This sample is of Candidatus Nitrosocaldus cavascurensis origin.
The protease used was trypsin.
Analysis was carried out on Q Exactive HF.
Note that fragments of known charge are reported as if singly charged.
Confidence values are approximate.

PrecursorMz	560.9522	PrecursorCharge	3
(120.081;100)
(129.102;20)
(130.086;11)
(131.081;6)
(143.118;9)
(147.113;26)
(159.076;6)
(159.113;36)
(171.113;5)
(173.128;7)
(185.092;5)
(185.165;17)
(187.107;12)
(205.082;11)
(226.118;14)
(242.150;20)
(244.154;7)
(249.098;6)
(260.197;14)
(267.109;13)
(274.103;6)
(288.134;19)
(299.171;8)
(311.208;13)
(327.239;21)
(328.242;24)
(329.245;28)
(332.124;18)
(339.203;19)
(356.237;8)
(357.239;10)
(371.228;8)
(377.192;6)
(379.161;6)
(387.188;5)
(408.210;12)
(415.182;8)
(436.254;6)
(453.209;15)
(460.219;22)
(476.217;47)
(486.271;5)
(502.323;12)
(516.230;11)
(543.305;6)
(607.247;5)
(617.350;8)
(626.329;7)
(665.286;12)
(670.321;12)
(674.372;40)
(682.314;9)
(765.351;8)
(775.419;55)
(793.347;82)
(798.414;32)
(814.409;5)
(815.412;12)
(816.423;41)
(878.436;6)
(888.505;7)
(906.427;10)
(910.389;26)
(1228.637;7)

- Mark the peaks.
  147.113 is y1 | 260.197 is y2 | 502.323 is y4 | 617.350 is y5 | 674.372 is y6 | 775.419 is y7 | 888.505 is y8 | 1228.637 is y11 | 187.107 is b2 | 453.209 is b4 | 665.286 is b6 | 793.347 is b7 | 906.427 is b8 | 129.102 is y1-H2O | 130.086 is y1-NH3 | 371.228 is y3-H2O | 159.113 is a2 | 765.351 is a7 | 878.436 is a8 | 274.103 is internal TGD | 387.188 is internal ITGD | 415.182 is internal GDIE

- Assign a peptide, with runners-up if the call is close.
  SVEHPDQITGDIEIK
Estimated probability: 0.99

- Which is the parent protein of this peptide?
  EfeO-type cupredoxin-like domain-containing protein (NCAV_0306, A0A2K5APE4), residues 134 to 148.

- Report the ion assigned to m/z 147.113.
  The peak at m/z 147.113 is y1: the last residue (K), charge 1+.

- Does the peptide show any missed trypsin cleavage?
  No missed sites.

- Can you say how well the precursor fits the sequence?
  The calculated m/z comes out at 560.9528, for an error of -1.1 ppm.